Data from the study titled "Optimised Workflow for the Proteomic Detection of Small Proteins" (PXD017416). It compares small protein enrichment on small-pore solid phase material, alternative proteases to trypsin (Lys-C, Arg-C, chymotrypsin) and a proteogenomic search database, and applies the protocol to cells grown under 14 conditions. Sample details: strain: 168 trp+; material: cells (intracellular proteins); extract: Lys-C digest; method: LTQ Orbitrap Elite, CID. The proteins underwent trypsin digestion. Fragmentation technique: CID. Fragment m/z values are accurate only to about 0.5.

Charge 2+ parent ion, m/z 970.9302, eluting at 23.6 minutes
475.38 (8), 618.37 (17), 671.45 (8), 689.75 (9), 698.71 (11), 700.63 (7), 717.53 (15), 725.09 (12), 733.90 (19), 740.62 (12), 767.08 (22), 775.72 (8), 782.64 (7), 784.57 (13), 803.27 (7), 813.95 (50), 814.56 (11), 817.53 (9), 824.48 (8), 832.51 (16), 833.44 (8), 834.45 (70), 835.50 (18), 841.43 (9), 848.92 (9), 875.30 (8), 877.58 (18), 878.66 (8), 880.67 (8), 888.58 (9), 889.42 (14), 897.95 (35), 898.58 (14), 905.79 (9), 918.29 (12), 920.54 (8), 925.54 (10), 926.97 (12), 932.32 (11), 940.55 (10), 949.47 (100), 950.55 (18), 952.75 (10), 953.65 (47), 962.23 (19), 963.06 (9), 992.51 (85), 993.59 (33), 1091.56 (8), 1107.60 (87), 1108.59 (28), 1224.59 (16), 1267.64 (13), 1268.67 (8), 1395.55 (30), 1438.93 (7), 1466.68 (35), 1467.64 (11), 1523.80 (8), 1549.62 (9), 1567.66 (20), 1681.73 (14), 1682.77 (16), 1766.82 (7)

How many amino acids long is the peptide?
16 residues.

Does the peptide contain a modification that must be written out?
Yes, modified as follows: carbamidomethylation on C7 and carbamidomethylation on C10.

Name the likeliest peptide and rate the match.
ANEFRVC[Carbamidomethyl]DDC[Carbamidomethyl]QATNIK
P(correct): 0.99

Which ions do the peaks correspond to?
475.38 -> y4 | 618.37 -> b5 | 717.53 -> b6 | 733.90 -> b12^2 | 740.62 -> y12^2 | 784.57 -> b13^2 | 813.95 -> y13^2 | 817.53 -> y7-NH3 | 834.45 -> y7 | 835.50 -> y7 isotope | 841.43 -> b14^2 | 877.58 -> b7 | 897.95 -> b15^2 | 949.47 -> y8 | 950.55 -> y8 isotope | 962.23 -> p-H2O^2 | 992.51 -> b8 | 993.59 -> b8 isotope | 1107.60 -> b9 | 1108.59 -> b9 isotope | 1224.59 -> y10 | 1267.64 -> b10 | 1268.67 -> b10 isotope | 1395.55 -> b11 | 1466.68 -> b12 | 1467.64 -> b12 isotope | 1549.62 -> b13-H2O | 1567.66 -> b13 | 1681.73 -> b14 | 1682.77 -> b14 isotope | 1766.82 -> a15

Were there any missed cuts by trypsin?
Missed cleavages: 1; C-terminal to R5.

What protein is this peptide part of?
UPF0741 protein YwzC (ywzC, O32280), residues 2 to 17.